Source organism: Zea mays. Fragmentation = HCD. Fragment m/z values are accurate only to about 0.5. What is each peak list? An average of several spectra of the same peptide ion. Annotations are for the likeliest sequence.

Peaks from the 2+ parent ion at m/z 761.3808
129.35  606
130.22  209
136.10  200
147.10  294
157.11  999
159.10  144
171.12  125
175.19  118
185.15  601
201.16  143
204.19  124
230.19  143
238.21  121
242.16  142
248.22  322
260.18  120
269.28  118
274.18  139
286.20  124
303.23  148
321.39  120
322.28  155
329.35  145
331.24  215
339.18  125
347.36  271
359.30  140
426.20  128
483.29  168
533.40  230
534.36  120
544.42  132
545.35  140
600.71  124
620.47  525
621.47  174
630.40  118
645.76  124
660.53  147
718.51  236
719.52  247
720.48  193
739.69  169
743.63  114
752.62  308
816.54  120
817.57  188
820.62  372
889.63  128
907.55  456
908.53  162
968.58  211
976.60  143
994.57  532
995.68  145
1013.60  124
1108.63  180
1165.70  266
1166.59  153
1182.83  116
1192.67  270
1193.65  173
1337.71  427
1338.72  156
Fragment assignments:
- y1 +K, 147.10
- y2 +T, 248.22
- y3 +V, 347.36
- y4 +W, 533.40
- y5 +S, 620.47
- y6 +V, 719.52
- y7 +T, 820.62
- y8 +S, 907.55
- y9 +S, 994.57
- y10 +N, 1108.63
- y11 +G, 1165.70
- y13 +GD, 1337.71
- b2 +AL, 185.15
- b3 +G, 242.16
- y2-H2O, 230.19
- y9-H2O, 976.60
- b4-H2O, 339.18
- a2, 157.11
- y3-H2O or a4, 329.35
- p-H2O(2+), 752.62
- imm. W, 159.10
- y5+i, 621.47
- y8+i, 908.53
- y9+i, 995.68
- y11+i, 1166.59
- y13+i, 1338.72
Potential peptides:
* ALGDGNSSTVSWVTK | secure
Matched intensity: 55%